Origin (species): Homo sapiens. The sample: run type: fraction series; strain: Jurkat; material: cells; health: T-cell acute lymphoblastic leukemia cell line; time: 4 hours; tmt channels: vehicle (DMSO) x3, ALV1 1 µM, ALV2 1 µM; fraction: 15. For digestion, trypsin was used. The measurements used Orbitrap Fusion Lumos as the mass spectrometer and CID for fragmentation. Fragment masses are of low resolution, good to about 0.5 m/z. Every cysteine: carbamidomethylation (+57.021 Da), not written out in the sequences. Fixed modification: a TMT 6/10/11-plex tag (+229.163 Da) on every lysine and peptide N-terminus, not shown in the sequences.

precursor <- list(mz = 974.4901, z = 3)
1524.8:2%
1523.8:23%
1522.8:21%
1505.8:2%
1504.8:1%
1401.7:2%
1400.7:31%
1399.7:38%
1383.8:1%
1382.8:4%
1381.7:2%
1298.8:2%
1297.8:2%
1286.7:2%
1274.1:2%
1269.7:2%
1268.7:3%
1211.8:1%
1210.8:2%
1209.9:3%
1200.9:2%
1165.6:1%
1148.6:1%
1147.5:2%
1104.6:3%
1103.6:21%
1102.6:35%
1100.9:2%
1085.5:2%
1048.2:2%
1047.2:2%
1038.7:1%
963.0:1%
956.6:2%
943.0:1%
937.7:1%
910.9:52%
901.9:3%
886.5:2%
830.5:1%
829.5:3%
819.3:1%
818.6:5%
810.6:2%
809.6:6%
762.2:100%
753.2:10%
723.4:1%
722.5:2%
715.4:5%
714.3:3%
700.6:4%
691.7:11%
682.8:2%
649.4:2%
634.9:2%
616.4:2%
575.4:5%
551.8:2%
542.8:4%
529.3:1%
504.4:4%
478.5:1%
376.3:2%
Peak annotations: 376.3: y_1, 504.4: y_2, 575.4: y_3, 722.5: y_4, 1522.8: y_12, 762.2: y_12^2, 818.6: y_13^2, 910.9: y_15^2, 1047.2: y_18^2, 715.4: b_5, 829.5: b_6, 886.5: b_7, 1102.6: b_9, 551.8: b_9^2, 1399.7: b_12, 700.6: b_12^2, 1209.9: b_22^2, 753.2: y_12-H2O^2, 1268.7: b_11-H2O, 1381.7: b_12-H2O, 1382.8: b_12-NH3, 691.7: b_12-H2O^2, 723.4: y_4+i, 830.5: b_6+i, 1103.6: b_9+i, 1269.7: b_11-H2O+i, 1383.8: b_12-NH3+i, 1400.7: b_12+i, 1523.8: y_12+i
Possible peptides:
1. SPDSVNGSEPSIPQSGDTQSFAQK, 99%
Chemical formula: C118[13C]8H199N31[15N]2O46
Theoretical neutral mass: 2920.4456 Da
Precursor error: +1.0 ppm
Share of listed intensity explained: 85%
Protein's organism: Homo sapiens
Order not fixed by the main ion series: S1-V5, S8-E9, P10-S11, P13-S20